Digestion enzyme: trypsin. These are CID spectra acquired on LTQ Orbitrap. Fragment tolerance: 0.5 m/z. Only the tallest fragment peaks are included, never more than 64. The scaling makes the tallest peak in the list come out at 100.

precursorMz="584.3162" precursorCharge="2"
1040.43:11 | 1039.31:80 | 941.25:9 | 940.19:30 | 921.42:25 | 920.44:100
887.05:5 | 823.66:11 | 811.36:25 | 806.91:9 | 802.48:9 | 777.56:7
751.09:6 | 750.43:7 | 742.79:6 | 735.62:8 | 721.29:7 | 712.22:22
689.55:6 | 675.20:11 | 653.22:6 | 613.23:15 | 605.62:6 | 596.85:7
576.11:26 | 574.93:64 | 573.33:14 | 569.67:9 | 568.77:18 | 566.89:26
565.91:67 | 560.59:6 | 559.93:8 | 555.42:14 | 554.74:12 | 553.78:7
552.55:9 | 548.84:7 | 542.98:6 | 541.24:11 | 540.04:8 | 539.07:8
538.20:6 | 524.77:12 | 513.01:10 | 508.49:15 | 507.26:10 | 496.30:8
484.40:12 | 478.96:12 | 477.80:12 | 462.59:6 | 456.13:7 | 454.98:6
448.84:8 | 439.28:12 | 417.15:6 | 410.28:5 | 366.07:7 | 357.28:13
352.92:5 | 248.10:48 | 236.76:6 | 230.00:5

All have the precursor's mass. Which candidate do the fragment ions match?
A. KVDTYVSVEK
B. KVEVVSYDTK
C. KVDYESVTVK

B, which is KVEVVSYDTK. b and y ion matches: 3 for A, 10 for B and 2 for C.

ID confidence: 0.99
Assigned peaks:
230.00  y2-H2O
248.10  y2
357.28  b3
439.28  b4-NH3
456.13  b4
538.20  b5-NH3
555.42  b5
574.93  parent-H2O++
613.23  y5
712.22  y6
811.36  y7
920.44  b8
921.42  b8 iso1
940.19  y8
941.25  y8 iso1
1039.31  y9
1040.43  y9 iso1